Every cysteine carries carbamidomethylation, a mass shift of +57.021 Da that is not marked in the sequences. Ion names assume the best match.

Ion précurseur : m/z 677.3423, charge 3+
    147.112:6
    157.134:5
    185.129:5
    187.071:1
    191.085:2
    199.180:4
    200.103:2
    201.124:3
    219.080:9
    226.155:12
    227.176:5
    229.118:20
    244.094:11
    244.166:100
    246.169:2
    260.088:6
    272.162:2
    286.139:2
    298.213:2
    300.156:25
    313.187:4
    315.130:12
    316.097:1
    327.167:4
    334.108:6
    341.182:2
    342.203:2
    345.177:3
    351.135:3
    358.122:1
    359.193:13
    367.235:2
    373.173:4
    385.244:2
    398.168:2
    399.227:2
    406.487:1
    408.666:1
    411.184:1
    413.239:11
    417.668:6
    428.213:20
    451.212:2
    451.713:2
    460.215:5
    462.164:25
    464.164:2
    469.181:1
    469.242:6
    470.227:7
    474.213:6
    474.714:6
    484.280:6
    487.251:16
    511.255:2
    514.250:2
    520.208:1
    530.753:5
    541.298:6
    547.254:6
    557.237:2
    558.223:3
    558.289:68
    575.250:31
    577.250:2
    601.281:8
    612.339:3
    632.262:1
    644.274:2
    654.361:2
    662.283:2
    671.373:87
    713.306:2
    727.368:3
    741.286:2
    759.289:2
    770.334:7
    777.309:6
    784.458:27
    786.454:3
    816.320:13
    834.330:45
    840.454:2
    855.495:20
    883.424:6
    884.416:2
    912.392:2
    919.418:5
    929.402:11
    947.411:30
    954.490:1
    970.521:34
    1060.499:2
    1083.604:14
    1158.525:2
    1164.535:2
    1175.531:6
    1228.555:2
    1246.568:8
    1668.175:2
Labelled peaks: {"y1 +K": 147.11, "y2 +P": 244.17, "y3 +D": 359.19, "y4 +Q": 487.25, "y5 +A": 558.29, "y6 +L": 671.37, "y7 +I": 784.46, "y8 +A": 855.50, "y9 +D": 970.52, "y10 +L": 1083.60, "b2 +M[+15.9949]A": 219.08, "b3 +D": 334.11, "b4 +Q": 462.16, "b5 +I": 575.25, "b6 +S": 662.28, "b7 +D": 777.31, "b8 +G": 834.33, "b9 +I": 947.41, "b10 +L": 1060.50, "b11 +D": 1175.53, "b12 +A": 1246.57, "y2-H2O": 226.16, "y3-H2O": 341.18, "y4-H2O": 469.24, "y4-NH3": 470.23, "y16-NH3^2": 840.45, "b3-H2O": 316.10, "b4-CH4SO": 398.17, "b5-CH4SO": 511.26, "b5-H2O": 557.24, "b5-NH3": 558.22, "b6-H2O": 644.27, "b7-CH4SO": 713.31, "b8-CH4SO": 770.33, "b8-H2O": 816.32, "b9-H2O": 929.40, "b12-H2O": 1228.56, "a2": 191.09, "a5": 547.25, "a9": 919.42, "AI-CO internal": 157.13, "AI internal": 185.13, "AD internal": 187.07, "IL-CO internal": 199.18, "AQ internal": 200.10, "IS internal": 201.12, "IL internal": 227.18, "LD internal": 229.12, "DQ internal": 244.09, "SDG internal": 260.09, "DGI internal": 286.14, "AIL internal": 298.21, "LDA internal": 300.16, "LAQ internal": 313.19, "ADQ internal": 315.13, "ILD internal": 342.20, "ISDG internal": 373.17, "DGIL internal": 399.23, "ILDA internal": 413.24, "ADQI internal": 428.21}
Peptide call: M[+15.9949]ADQISDGILDAILAQDPK (prob. 99%)
Calculated mass: 2029.0038 Da | Explained intensity: 88% | Cleavages seen: 17 of 18 | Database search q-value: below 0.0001 | Protein match: S-adenosylmethionine synthase (metK, Q6MPK2) | Location: 19-37 | Protein's organism: Bdellovibrio bacteriovorus

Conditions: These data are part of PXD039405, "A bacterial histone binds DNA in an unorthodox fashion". The sample: organism: Bdellovibrio bacteriovorus; material: cells; extract: whole cell extract; method: Q Exactive, HCD, 120 min gradient. Proteolysis: trypsin. The experiment used HCD for fragmentation.